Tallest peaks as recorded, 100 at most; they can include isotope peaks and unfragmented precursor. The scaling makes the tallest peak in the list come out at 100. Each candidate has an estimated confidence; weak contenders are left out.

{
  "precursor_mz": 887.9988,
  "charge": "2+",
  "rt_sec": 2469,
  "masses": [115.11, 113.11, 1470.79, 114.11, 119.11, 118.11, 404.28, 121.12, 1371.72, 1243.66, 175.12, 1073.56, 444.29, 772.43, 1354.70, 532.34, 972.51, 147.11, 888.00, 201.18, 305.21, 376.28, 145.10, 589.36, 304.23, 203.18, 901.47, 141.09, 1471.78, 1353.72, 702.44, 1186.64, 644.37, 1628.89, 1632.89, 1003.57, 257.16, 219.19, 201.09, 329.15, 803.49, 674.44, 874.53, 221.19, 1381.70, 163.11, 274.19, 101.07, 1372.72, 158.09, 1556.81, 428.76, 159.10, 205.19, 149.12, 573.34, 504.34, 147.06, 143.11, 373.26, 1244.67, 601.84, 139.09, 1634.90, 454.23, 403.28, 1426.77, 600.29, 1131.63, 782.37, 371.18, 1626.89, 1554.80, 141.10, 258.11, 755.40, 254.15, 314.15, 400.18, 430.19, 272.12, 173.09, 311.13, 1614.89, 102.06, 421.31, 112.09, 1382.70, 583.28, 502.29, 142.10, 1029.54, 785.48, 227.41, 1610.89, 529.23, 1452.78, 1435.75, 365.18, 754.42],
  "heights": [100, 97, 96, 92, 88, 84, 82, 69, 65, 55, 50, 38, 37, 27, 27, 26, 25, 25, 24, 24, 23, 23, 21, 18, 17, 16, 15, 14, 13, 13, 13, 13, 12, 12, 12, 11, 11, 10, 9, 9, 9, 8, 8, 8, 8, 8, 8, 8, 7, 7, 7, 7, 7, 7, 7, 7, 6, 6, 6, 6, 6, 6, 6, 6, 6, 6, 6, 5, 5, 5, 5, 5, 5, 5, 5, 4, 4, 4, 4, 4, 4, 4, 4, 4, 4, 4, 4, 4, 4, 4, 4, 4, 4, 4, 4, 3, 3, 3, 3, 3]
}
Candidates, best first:
1) [iTRAQ8plex]-VQGLTAEQAEAVVR, probability 0.99
Chemical formula: C69[13C]7H131N22[15N]O25; Calculated mass: 1773.9892 Da; Precursor error: -3.4 ppm; Intensity explained: 72%; Observed mass: 1773.983 Da; Order taken from the database: none
Peaks accounted for: 101.07 = immonium Q | 102.06 = immonium E | 112.09 = immonium R-17 | 113.11 = reporter | 114.11 = reporter | 115.11 = reporter | 118.11 = reporter | 119.11 = reporter | 121.12 = reporter | 158.09 = y(1)-17 | 173.09 = TA internal | 175.12 = y(1) | 201.09 = AE internal | 257.16 = y(2)-17 | 258.11 = EQ internal | 272.12 = AEA internal | 274.19 = y(2) | 311.13 = AEQ-18 internal | 329.15 = AEQ internal | 373.26 = y(3) | 376.28 = a(1) | 404.28 = b(1) | 430.19 = TAEQ internal | 444.29 = y(4) | 504.34 = a(2) | 532.34 = b(2) | 573.34 = y(5) | 589.36 = b(3) | 644.37 = y(6) | 702.44 = b(4) | 754.42 = y(7)-18 | 755.40 = y(7)-17 | 772.43 = y(7) | 785.48 = b(5)-18 | 803.49 = b(5) | 874.53 = b(6) | 888.00 = parent^2 | 901.47 = y(8) | 972.51 = y(9) | 1003.57 = b(7) | 1073.56 = y(10) | 1131.63 = b(8) | 1186.64 = y(11) | 1243.66 = y(12) | 1244.67 = y(12) isotope | 1353.72 = y(13)-18 | 1354.70 = y(13)-17 | 1371.72 = y(13) | 1372.72 = y(13) isotope

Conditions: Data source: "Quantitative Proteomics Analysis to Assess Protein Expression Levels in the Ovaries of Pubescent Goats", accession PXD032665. Organism of origin: Capra hircus. Sample details: strain: Anhui white goat; material: ovary; itraq mix: prepubertal and pubertal ovaries. Protease for the digest: trypsin. Acquisition instrument: Q Exactive HF.